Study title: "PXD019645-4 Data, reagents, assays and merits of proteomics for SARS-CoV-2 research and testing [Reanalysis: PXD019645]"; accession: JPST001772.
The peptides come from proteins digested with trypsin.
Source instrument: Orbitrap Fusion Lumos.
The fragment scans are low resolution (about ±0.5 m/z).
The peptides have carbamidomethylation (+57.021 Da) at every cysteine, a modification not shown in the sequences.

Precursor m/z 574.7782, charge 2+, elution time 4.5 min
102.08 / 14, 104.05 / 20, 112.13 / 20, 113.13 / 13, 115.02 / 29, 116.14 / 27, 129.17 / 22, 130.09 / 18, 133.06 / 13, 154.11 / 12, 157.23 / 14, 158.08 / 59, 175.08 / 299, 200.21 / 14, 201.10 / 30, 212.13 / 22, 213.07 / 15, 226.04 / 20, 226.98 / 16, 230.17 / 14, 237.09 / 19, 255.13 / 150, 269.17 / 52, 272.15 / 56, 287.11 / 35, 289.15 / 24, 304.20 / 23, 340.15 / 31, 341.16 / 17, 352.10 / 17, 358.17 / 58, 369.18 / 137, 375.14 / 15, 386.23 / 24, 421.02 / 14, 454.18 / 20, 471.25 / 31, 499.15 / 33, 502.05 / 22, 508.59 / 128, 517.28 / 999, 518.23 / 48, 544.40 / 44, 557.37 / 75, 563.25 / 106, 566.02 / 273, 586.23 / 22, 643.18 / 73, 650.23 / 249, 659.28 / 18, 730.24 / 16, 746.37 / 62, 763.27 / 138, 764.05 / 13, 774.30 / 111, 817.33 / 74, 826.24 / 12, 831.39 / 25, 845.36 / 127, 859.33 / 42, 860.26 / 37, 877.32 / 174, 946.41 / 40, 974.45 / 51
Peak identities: {"175.08": "y1 +R", "304.20": "y2 +E", "375.14": "y3 +A", "563.25": "y5 +GM", "650.23": "y6 +S", "763.27": "y7 +L", "877.32": "y8 +N", "517.28": "y9^2+ +R", "272.15": "b2 +DR", "386.23": "b3 +N", "499.15": "b4 +L", "586.23": "b5 +S", "643.18": "b6 +G", "774.30": "b7 +M", "845.36": "b8 +A", "974.45": "b9 +E", "158.08": "y1-NH3", "287.11": "y2-NH3", "859.33": "y8-H2O", "255.13": "b2-NH3", "369.18": "b3-NH3", "471.25": "a4", "817.33": "a8", "946.41": "a9", "566.02": "p-H2O^2+", "104.05": "imm(M)"}
Possible sequences: {"DRNLSGMAER": "firm"}
Formula: C44H77N17O17S
Monoisotopic mass: 1147.5404 Da
Share of listed intensity explained: 76%
Observed mass: 1147.542 Da